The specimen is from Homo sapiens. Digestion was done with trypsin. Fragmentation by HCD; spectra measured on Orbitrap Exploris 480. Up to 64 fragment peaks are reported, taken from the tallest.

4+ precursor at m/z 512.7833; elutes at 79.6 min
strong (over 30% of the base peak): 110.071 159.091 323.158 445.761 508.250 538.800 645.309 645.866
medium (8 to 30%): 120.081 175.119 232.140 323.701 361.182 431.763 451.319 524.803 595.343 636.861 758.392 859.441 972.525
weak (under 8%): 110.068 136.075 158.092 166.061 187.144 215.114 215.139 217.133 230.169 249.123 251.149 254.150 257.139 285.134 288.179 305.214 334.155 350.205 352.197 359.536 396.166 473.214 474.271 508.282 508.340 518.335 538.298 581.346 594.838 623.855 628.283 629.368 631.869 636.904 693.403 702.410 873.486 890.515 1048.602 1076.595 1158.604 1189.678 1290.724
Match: [+304.2071]-RGQPFWLTLHFEGR
Estimated probability: 99%
Calculated monoisotopic mass: 2047.1077 Da | Mass error: -1.7 ppm | Backbone bonds with an ion: 11 of 13
What each peak is: 110.07: H immonium, 120.08: F immonium, 158.09: y1-NH3, 159.09: W immonium, 175.12: y1, 187.14: int LT-CO, 215.11: y2-NH3, 215.14: int LT, 232.14: y2, 251.15: int LH, 257.14: int HF-CO, 285.13: int HF, 305.21: intact tag, 323.16: y5 2+, 323.70: b3 2+, 334.16: int FW, 352.20: int TLH, 361.18: y3, 445.76: b5 2+, 508.25: y4, 508.28: prec-H2O 4+, 518.34: b2, 538.80: b6 2+, 595.34: b7 2+, 628.28: y5-NH3, 629.37: b3-NH3, 636.86: b8-H2O 2+, 645.31: y5, 645.87: b8 2+, 693.40: b9-H2O 2+, 702.41: b9 2+, 758.39: y6, 859.44: y7, 873.49: b5-NH3, 890.52: b5, 972.53: y8, 1048.60: a6, 1076.60: b6, 1158.60: y9, 1189.68: b7, 1290.72: b8